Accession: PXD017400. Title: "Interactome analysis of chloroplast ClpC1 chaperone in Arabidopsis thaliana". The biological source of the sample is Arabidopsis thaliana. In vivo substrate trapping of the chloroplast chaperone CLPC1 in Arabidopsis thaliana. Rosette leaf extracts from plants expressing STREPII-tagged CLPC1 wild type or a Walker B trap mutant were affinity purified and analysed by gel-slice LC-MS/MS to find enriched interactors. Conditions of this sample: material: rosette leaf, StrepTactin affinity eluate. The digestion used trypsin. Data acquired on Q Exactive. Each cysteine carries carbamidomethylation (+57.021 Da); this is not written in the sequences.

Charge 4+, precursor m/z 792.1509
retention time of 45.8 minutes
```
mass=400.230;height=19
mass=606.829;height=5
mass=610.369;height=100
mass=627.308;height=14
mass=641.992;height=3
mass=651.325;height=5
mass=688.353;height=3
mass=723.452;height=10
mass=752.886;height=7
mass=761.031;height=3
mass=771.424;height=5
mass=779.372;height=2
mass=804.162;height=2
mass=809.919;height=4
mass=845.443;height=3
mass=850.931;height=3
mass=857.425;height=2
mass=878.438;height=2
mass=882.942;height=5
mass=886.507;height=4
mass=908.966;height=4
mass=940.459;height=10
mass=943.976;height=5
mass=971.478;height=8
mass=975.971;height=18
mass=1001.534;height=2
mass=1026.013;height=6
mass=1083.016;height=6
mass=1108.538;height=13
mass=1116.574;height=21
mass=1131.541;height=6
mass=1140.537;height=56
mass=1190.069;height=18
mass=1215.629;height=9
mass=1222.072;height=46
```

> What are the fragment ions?
400.230 [y3] | 610.369 [y5] | 723.452 [y6] | 886.507 [y7] | 1001.534 [y8] | 1116.574 [y9] | 1215.629 [y10] | 971.478 [b8] | 606.829 [b10^2] | 688.353 [b11^2] | 752.886 [b12^2] | 882.942 [b14^2] | 940.459 [b15^2] | 627.308 [b15^3] | 975.971 [b16^2] | 1083.016 [b18^2] | 1140.537 [b19^2] | 1222.072 [b20^2] | 1131.541 [b19-H2O^2]

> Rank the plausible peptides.
  RGDNKWVDKIYELM[Oxidation]DAVDDYIPIPQR 99%

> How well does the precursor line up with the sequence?
The calculated m/z equals 792.1473; accordingly, the error equals +4.5 ppm.

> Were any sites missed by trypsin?
It contains 3, located after R1, K5 and K9.

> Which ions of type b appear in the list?
b8, b10, b11, b12, b14, b15, b16, b18, b19 and b20.

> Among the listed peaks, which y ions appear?
y3, y5, y6, y7, y8, y9 and y10.